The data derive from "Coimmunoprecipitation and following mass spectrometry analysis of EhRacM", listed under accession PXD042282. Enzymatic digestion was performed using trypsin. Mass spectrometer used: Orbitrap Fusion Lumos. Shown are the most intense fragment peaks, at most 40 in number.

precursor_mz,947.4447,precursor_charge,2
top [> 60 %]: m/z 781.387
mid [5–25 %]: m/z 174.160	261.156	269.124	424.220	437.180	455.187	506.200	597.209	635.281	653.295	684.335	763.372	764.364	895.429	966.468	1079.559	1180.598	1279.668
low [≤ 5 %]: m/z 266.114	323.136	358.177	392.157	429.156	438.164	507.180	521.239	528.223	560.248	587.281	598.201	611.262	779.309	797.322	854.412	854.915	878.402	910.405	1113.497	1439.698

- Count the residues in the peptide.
  It contains 17 residues.

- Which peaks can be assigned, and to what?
  261.156 = y2, 266.114 = b3-H2O, 269.124 = internal PGN, 323.136 = b4-H2O, 358.177 = internal PPY, 424.220 = y3, 429.156 = internal PGNC[Carbamidomethyl], 437.180 = b5-H2O, 438.164 = b5-NH3, 455.187 = b5, 521.239 = internal PPYY, 528.223 = internal PGNC[Carbamidomethyl]V, 587.281 = y4, 597.209 = b6-H2O, 635.281 = internal PPYYN, 684.335 = y5, 764.364 = y6-NH3, 781.387 = y6, 797.322 = b8-H2O, 854.412 = y15++, 854.915 = y15++ M+1, 878.402 = y7-NH3, 895.429 = y7, 910.405 = b9-H2O, 966.468 = y8, 1079.559 = y9, 1113.497 = b11, 1180.598 = y10, 1279.668 = y11, 1439.698 = y12

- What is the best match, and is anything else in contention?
  EGPGNC[Carbamidomethyl]VTLANPPYYNK [0.99]

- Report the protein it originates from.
  phosphoglycerate mutase (2,3-diphosphoglycerate-independent) (EHI_050940, C4LTW4), residues 30 to 46; number of other genes with the same peptide: 1.

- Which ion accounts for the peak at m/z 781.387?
  m/z 781.387 is y6: the last 6 residues (PPYYNK), charge 1+.

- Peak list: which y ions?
  y2, y3, y4, y5, y6, y7, y8, y9, y10, y11, y12 and y15.

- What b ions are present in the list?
  b5 and b11.